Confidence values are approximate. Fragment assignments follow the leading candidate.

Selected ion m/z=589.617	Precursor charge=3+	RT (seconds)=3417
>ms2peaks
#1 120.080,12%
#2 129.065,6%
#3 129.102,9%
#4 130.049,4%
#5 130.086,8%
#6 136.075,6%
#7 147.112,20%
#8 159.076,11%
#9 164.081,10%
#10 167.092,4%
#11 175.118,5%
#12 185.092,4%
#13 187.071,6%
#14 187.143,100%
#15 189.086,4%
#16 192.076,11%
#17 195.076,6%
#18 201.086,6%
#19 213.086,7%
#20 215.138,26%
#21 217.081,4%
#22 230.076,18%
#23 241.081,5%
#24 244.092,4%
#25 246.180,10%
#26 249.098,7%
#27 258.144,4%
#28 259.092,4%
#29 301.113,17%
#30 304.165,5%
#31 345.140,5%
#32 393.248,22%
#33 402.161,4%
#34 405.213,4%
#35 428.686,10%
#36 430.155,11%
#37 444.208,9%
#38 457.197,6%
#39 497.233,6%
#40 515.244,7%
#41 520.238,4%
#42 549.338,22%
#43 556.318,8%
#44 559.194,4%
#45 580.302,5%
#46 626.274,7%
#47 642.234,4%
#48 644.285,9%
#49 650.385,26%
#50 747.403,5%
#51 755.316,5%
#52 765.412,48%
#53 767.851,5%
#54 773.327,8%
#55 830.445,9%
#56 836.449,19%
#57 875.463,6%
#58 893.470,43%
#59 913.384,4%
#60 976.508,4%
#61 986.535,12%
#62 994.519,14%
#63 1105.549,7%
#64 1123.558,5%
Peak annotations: 147.112 y1 +K, 246.180 y2 +V, 393.248 y3 +F, 549.338 y5 +GV, 650.385 y6 +T, 765.412 y7 +D, 836.449 y8 +A, 893.470 y9 +G, 994.519 y10 +T, 1123.558 y11 +E, 215.138 b2 +TI, 444.208 b4 +ND, 515.244 b5 +A, 644.285 b6 +E, 773.327 b7 +E, 129.102 y1-H2O, 130.086 y1-NH3, 747.403 y7-H2O, 875.463 y9-H2O, 976.508 y10-H2O, 1105.549 y11-H2O, 767.851 y15-H2O^2, 497.233 b5-H2O, 626.274 b6-H2O, 755.316 b7-H2O, 913.384 b9-H2O, 187.143 a2, 129.065 int. GA, 159.076 int. TG, 187.071 int. DA, 189.086 int. DT-CO, 201.086 int. AE, 217.081 int. DT, 230.076 int. ND, 241.081 int. EE-H2O, 244.092 int. GAD, 258.144 int. TGV, 259.092 int. EE, 301.113 int. NDA, 304.165 int. GVF, 345.140 int. TGAD, 405.213 int. TGVF, 430.155 int. NDAE, 120.080 imm. F
Rank 1: TINDAEETGADTGVFVK (99%)
Modifications: none
Share of listed intensity explained: 82%
Bond coverage: 13 of 16
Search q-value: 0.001
From protein: Uncharacterized protein (NVIE_016740, A0A060HS03)
Residues: 767-783
Neutral mass: 1765.829 Da
Peptide ends: one end was not made by the enzyme

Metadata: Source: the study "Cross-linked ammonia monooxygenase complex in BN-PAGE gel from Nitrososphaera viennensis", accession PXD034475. The analysed material came from Nitrososphaera viennensis EN76. Sample conditions: strain: EN76; material: membrane protein complex (ammonia monooxygenase band); treatment: DSSO cross-linking; medium: freshwater medium with ammonium chloride and pyruvate, continuous culture; extract: DDM membrane extract, BN-PAGE band 7. Enzyme: trypsin. Run on Q Exactive HF, fragmented with HCD.